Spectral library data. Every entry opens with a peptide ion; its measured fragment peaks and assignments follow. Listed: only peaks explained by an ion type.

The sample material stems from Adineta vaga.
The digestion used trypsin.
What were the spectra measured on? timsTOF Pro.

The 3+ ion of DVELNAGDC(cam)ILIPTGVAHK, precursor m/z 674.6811
284.172 4 y2
316.146 3 a3
344.145 14 b3
355.208 16 y3
358.138 3 internal NAGD
457.234 3 b4
511.297 2 y5
563.295 6 internal PTGVAH
571.273 5 b5
612.340 7 y6
625.291 3 b6-NH3
642.315 8 b6
691.385 7 y7-H2O
709.399 100 y7
814.357 3 b8
822.487 25 y8
935.562 20 y9
946.387 3 a9
974.386 5 b9
1048.657 2 y10
1070.440 4 b10-NH3
1087.476 4 b10
1208.679 2 y11
Assignment confidence: 99%

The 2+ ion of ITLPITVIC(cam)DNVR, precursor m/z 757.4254
215.140 5 b2
294.180 12 internal TLP-H2O
310.212 6 b3-H2O
312.192 22 internal TLP
324.229 6 internal LPI
388.231 7 y3
407.266 8 b4-H2O
411.262 14 internal PITV
425.279 10 b4
503.255 10 y4
520.358 7 b5-H2O
524.348 6 internal PITVI
584.811 20 y10-H2O^2
593.819 100 y10^2
621.399 6 b6-H2O
650.362 47 y11^2
663.289 48 y5
720.470 6 b7-H2O
748.917 6 prec-NH3^2
776.373 67 y6
875.441 52 y7
976.486 85 y8
1089.570 21 y9
1186.623 77 y10
Assignment confidence: 99%

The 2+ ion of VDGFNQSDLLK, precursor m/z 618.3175
215.102 5 b2
260.200 3 y2
272.125 8 b3
316.149 6 internal SDL
331.125 7 internal QSD
373.283 9 y3
434.168 5 internal DGFN
488.312 15 y4
516.215 5 b5-NH3
575.341 44 y5
609.311 3 prec-H2O^2
609.811 4 prec-NH3^2
686.373 21 y6-NH3
703.401 30 y6
800.414 14 y7-NH3
817.442 100 y7
964.511 19 y8
976.438 3 b9
1004.501 8 y9-NH3
1021.531 49 y9
1118.546 5 y10-H2O
1119.541 10 y10-NH3
1136.557 41 y10
Assignment confidence: 99%

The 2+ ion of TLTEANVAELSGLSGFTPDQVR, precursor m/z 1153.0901
402.249 11 y3
517.274 3 y4
614.326 100 y5
701.379 5 a7
711.369 18 b7-H2O
712.356 23 b7-NH3
715.374 68 y6
729.378 65 b7
782.408 13 b8-H2O
783.394 16 b8-NH3
800.413 26 b8
862.444 12 y7
911.448 6 b9-H2O
912.434 9 b9-NH3
913.444 10 b9-NH3 isotope
919.463 44 y8
929.457 28 b9
1006.495 48 y9
1025.525 11 b10-NH3
1042.543 30 b10
1046.017 8 y20^2
1111.560 3 b11-H2O
1112.558 7 b11-NH3
1119.580 6 y10
1120.582 7 y10 isotope
1129.572 19 b11
1144.082 20 prec-H2O^2
1168.589 6 b12-H2O
1169.579 3 b12-NH3
1176.602 26 y11
1186.593 7 b12
1263.629 35 y12
1281.673 5 b13-H2O
1299.681 15 b13
1376.714 12 y13
1386.707 7 b14
1576.790 11 y15
1577.799 12 y15 isotope
Assignment confidence: 99%

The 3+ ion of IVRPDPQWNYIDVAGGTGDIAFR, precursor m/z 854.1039
369.261 11 b3
473.744 6 y10-H2O^2
553.785 9 b9^2
581.338 9 b5
621.334 6 y5
635.324 53 b10^2
637.829 4 y13-NH3^2
678.360 24 y6
691.868 21 b11^2
738.318 3 internal PDPQWN
749.378 44 b12^2
779.407 15 y7
798.908 22 b13^2
806.453 17 b7
825.923 5 b14-NH3^2
834.429 23 b14^2
836.425 42 y8
848.433 4 prec-NH3^3
862.944 6 b15^2
863.446 7 b15^2 isotope
876.431 4 y9-NH3
893.446 100 y9
964.486 56 y10
992.532 10 b8
1063.558 8 y11
1106.576 8 b9
1178.576 21 y12
1269.641 9 b10
1291.655 4 y13
Assignment confidence: 99%

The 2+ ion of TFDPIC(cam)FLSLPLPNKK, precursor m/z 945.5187
221.128 5 a2
340.199 8 internal PNK
364.150 16 b3
389.253 5 y3
461.204 10 b4
486.206 7 internal DPIC(cam)
486.304 55 y4
546.296 7 a5
574.288 7 b5
599.390 7 y5
631.324 11 internal PIC(cam)FL
696.441 71 y6
734.314 11 b6
755.440 7 y13-NH3^2
763.944 100 y13^2
809.526 14 y7
821.455 29 y14^2
821.956 47 y14^2 isotope
881.392 5 b7
896.556 27 y8
937.010 5 prec-NH3^2
994.475 10 b8
1009.640 24 y9
1156.706 16 y10
1194.597 9 b10
1316.747 11 y11
Assignment confidence: 99%